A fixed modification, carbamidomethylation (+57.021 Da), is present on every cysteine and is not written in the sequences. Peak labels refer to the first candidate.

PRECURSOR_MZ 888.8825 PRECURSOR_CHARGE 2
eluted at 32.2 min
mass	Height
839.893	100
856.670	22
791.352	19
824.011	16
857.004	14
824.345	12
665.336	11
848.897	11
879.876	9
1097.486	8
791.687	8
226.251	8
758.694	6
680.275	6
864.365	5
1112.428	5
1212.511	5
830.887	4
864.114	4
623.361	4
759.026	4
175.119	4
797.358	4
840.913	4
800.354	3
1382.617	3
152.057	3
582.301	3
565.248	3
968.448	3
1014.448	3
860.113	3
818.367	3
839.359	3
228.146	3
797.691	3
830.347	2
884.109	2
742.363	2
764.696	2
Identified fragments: y1 = 175.119, b2 = 228.146, b5 = 565.248, b6-H3PO4 = 582.301, y6 = 665.336, b6 = 680.275, p-H3PO4 2+ = 839.893, p-H2O 2+ = 879.876, y9 = 968.448, b10-H3PO4 = 1014.448, y10 = 1097.486, b10 = 1112.428, y11 = 1212.511, y13 = 1382.617
Sequences that fit:
  ARS[+79.9663]AVDETSDSGAFQR, 90%
PTMs: phosphorylation on S3
Molecular formula: C68H110N23O31P
Theoretical neutral mass: 1775.7476 Da
Error: +1.6 ppm
Cleavages seen: 7 of 15
Precursor neutral mass: 1775.750 Da
Order not shown by the fragments: A1-R2, A4-V5, T8-D10, S11-Q15

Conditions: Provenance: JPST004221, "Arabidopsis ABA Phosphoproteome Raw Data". The sample derives from Arabidopsis thaliana. Sample conditions: strain: Col-0; genotype: wild type; material: root; treatment: abscisic acid (ABA); dose: 50 µM; time: 0 min; extract: phosphopeptide enrichment (HAMMOC). Protease: trypsin. MS2 spectra: HCD, acquired on Q Exactive.